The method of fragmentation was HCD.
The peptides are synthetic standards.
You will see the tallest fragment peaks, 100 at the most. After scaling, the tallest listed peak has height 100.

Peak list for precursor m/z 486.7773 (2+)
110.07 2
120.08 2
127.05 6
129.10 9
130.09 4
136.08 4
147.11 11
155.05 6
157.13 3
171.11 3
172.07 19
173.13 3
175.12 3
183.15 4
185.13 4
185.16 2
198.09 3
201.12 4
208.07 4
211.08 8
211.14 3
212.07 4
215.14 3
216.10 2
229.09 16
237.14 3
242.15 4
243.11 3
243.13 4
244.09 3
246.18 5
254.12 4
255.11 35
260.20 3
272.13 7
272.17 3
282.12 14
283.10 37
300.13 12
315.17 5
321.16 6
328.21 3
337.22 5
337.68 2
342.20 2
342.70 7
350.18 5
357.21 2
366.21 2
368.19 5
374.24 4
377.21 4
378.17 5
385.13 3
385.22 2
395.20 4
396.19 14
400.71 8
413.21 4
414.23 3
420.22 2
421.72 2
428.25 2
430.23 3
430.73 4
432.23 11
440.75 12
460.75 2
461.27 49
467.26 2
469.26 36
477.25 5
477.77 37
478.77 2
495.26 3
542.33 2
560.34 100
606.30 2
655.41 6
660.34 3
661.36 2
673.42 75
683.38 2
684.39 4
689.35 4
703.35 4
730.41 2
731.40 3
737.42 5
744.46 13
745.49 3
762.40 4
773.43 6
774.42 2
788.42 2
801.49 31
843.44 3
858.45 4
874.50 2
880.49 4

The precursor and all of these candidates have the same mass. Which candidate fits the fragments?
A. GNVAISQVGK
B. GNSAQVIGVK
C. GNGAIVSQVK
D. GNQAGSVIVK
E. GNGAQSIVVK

C, sequence GNGAIVSQVK. Matched b and y ions stand at 3 for A, 4 for B, 13 for C, 7 for D and 9 for E.

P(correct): 0.99
What each peak is: 147.11 (y1+); 246.18 (y2+); 374.24 (y3+); 461.27 (y4+); 560.34 (y5+); 673.42 (y6+); 337.22 (y6++); 744.46 (y7+); 801.49 (y8+); 172.07 (b2+); 229.09 (b3+); 300.13 (b4+); 413.21 (b5+); 129.10 (y1-H2O+); 130.09 (y1-NH3+); 357.21 (y3-NH3+); 542.33 (y5-H2O+); 655.41 (y6-H2O+); 328.21 (y6-H2O++); 155.05 (b2-NH3+); 211.08 (b3-H2O+); 212.07 (b3-NH3+); 282.12 (b4-H2O+); 283.10 (b4-NH3+); 395.20 (b5-H2O+); 396.19 (b5-NH3+); 495.26 (b6-NH3+); 272.13 (a4+); 385.22 (a5+); 477.77 (precursor-H2O++); 157.13 (int AI-CO); 185.13 (int AI); 198.09 (int SQ-H2O); 216.10 (int SQ); 242.15 (int GAI); 243.11 (int NGA); 315.17 (int VSQ); 414.23 (int VSQV); 428.25 (int IVSQ)